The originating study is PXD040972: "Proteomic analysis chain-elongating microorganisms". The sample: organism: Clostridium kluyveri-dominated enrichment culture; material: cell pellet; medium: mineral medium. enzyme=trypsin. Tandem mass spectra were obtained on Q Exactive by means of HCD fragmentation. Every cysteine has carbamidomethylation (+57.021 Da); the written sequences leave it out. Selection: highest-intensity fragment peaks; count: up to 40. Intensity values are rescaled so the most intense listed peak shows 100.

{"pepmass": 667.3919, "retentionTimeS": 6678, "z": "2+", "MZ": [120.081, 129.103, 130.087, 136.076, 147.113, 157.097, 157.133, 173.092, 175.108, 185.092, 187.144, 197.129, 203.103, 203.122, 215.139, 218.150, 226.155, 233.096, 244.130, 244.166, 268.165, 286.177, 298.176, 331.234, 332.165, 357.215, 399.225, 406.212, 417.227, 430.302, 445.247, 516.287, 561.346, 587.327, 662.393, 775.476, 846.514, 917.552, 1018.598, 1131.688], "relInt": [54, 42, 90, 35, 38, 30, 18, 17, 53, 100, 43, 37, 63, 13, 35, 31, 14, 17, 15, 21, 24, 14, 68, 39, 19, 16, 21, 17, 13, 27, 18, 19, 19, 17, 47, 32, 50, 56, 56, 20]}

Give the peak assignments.
y1 147.11
y2 218.15
y3 331.23
y4 430.30
y5 561.35
y6 662.39
y7 775.48
y8 846.51
y9 917.55
y10 1018.60
y11 1131.69
b2 203.10
y1-H2O 129.10
y1-NH3 130.09
b2-H2O 185.09
b3-H2O 298.18
b4-H2O 399.23
a2 175.11
internal TA 173.09
internal TL-CO 187.14
internal TL-H2O 197.13
internal TL 215.14
internal TM 233.10
internal TAA 244.13
internal LTA-H2O 268.17
internal LTA 286.18
internal TMV 332.17
internal LTAA 357.22
internal ITMV 445.25

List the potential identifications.
1. TTLTAAITMVLAK | very high, 99%

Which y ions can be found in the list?
y1, y2, y3, y4, y5, y6, y7, y8, y9, y10 and y11.

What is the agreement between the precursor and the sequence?
The theoretical value, m/z 667.3916, yields a relative error of +0.4 ppm.